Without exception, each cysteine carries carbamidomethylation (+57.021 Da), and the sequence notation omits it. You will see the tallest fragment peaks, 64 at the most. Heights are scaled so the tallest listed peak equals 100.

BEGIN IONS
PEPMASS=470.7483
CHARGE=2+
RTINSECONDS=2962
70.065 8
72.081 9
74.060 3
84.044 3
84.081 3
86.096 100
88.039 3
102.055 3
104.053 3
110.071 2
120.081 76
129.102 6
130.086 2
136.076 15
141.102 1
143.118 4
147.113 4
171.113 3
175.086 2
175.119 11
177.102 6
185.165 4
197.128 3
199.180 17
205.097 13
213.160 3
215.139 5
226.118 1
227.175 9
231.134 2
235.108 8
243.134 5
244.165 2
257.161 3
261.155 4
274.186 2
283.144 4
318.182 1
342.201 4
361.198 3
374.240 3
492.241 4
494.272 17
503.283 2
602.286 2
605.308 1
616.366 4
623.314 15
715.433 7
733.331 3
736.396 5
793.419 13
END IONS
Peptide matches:
  FGLEGYVR [99%]
PTMs: none
Elemental formula: C44H65N11O12
Matched intensity: 71%
Backbone bonds with an ion: 6 of 7
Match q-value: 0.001
Measured neutral mass: 939.482 Da
Cleavage: one end was not made by the enzyme
Peak identities: 72.081 (immonium V) | 84.044 (immonium E-H2O) | 86.096 (immonium L/I) | 102.055 (immonium E) | 120.081 (immonium F) | 136.076 (immonium Y) | 143.118 (int GL-CO) | 171.113 (int GL) | 175.119 (y1) | 177.102 (a2) | 205.097 (b2) | 215.139 (int LE-CO) | 243.134 (int LE) | 257.161 (y2-NH3) | 274.186 (y2) | 318.182 (b3) | 494.272 (y4) | 605.308 (y5-H2O) | 623.314 (y5) | 736.396 (y6) | 793.419 (y7)

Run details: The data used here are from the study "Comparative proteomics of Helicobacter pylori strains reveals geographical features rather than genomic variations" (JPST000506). Conditions of this sample: organism: Helicobacter pylori. Protease for the digest: trypsin.